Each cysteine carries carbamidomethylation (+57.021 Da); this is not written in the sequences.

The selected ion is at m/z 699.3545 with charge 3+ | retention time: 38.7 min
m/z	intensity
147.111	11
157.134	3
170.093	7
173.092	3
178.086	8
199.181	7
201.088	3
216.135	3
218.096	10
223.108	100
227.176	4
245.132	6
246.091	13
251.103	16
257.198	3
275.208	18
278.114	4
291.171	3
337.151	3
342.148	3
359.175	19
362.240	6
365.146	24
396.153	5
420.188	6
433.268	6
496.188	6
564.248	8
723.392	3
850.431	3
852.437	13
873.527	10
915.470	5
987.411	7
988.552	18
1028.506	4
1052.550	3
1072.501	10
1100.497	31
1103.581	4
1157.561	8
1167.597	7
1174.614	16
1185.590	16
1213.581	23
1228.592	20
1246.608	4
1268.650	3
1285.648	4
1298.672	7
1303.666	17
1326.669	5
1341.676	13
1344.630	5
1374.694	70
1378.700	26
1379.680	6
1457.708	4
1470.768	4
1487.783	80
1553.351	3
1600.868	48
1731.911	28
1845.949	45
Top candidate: SYNMLIAEADDRNTNIKK (99%)
Calculated mass: 2095.0368 Da
Mass error: +2.3 ppm
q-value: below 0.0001
Measured neutral mass: 2095.042 Da
Order not shown by the fragments: S1-Y2, R12-I16
Fragment assignments: a2+ 223.11; y13+ 1487.78; y12+ 1374.69; y14+ 1600.87; y16+ 1845.95; y15+ 1731.91; b3+ 365.15; int. NML 359.18; y8+ 988.55; y2+ 275.21; y11+ 1303.67; b2+ 251.10; y10+ 1174.61; int. NM 246.09; y1+ 147.11; int. NM-CO 218.10; y7+ 873.53; int. LI-CO 199.18; int. ML 245.13; b4+ 496.19; int. YN 278.11; y13-NH3+ 1470.77; int. LI 227.18; y9+ 1103.58; y11-H2O+ 1285.65; int. AE 201.09; int. AE-CO 173.09; y2-H2O+ 257.20; a3+ 337.15

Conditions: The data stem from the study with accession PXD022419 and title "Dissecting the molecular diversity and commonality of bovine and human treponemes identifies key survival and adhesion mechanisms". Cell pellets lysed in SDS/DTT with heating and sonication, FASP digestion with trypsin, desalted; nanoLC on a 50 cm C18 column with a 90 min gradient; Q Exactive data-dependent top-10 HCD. Sample details: organism: Treponema phagedenis; material: cell pellet. The peptides result from digestion with trypsin. Measured on Q Exactive.